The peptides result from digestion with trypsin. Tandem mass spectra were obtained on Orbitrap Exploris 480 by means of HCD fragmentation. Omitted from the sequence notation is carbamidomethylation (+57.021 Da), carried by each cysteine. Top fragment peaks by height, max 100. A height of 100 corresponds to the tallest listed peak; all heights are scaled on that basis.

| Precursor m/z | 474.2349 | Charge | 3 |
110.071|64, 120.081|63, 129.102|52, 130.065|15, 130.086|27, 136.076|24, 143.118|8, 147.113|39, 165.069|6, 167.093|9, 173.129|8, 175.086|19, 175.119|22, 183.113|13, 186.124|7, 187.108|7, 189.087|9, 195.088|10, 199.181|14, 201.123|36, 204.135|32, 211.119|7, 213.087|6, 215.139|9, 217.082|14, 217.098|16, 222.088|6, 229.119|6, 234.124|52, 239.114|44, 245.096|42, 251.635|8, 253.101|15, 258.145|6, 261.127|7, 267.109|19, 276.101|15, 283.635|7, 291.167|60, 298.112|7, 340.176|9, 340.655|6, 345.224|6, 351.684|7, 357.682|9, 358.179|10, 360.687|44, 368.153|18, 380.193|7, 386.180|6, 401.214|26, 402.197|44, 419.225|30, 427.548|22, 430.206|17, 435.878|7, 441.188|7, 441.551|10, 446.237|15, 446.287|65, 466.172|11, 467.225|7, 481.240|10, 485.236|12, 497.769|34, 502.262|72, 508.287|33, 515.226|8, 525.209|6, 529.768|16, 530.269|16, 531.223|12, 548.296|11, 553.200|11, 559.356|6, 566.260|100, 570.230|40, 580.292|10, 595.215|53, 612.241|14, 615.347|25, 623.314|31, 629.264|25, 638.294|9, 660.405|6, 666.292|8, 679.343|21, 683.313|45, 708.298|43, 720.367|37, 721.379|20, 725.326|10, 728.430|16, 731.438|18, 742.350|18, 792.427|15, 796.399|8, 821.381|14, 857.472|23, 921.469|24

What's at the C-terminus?
Lysine, K.

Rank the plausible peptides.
{"NFTHELIM[Oxidation]QSGK": "99%"}

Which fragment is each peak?
110.07 immonium H, 120.08 immonium F, 129.10 y1-H2O+, 130.09 y1-NH3+, 147.11 y1+, 186.12 y2-H2O+, 187.11 y2-NH3+, 204.14 y2+, 234.12 a2+, 251.64 y5-CH4SO++, 283.64 y5++, 291.17 y3+, 340.18 y6++, 368.15 THE internal, 380.19 HEL internal, 386.18 FTH internal, 401.21 y4-H2O+, 402.20 y4-NH3+, 419.23 y4+, 481.24 THEL internal, 497.77 y9-CH4SO++, 502.26 y5-CH4SO+, 515.23 FTHE internal, 529.77 y9++, 530.27 y9++ iso1, 548.30 y10-CH4SO++, 566.26 y5+, 580.29 y10++, 612.24 b5-NH3+, 615.35 y6-CH4SO+, 629.26 b5+, 679.34 y6+, 725.33 b6-NH3+, 728.43 y7-CH4SO+, 742.35 b6+, 792.43 y7+, 857.47 y8-CH4SO+, 921.47 y8+

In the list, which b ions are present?
b5 and b6.

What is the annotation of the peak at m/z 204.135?
The ion y2+ accounts for m/z 204.135: the last 2 residues (GK), charge 1+.